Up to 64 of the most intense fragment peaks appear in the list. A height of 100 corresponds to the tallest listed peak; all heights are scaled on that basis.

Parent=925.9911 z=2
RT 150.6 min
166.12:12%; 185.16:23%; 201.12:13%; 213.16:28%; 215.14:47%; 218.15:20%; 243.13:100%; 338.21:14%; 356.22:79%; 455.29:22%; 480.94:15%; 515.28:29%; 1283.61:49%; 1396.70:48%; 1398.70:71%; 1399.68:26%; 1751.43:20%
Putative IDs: {"ELLVISQDTSAYGVDLK": "very likely, 90%"}
Intensity explained: 69% | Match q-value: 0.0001 | Organism: Pseudomonas aeruginosa | Measured neutral mass: 1849.968 Da | Residues the ladder does not order: E1-L2, S6-K17
Explained peaks:
185.16	internal-LV-CO
201.12	internal-IS
213.16	internal-LV
215.14	a2
243.13	b2
338.21	b3-H2O
356.22	b3
455.29	b4
1283.61	y12
1396.70	y13

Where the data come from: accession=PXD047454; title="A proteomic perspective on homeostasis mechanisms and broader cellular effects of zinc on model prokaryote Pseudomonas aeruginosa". The sample comes from Pseudomonas aeruginosa PAO1. Cell pellets lysed in HEPES/SDS, benzonase, DTT/iodoacetamide, magnetic bead (SP3-like) clean-up, trypsin digestion; C18 nanoLC 240-min gradient on Q Exactive, DDA top10 and DIA 24 m/z windows. Recorded for this sample: material: cells; medium: M9 minimal medium; time: 16 h (mid-log phase). Digestion enzyme: trypsin. Instrument for these spectra: Q Exactive.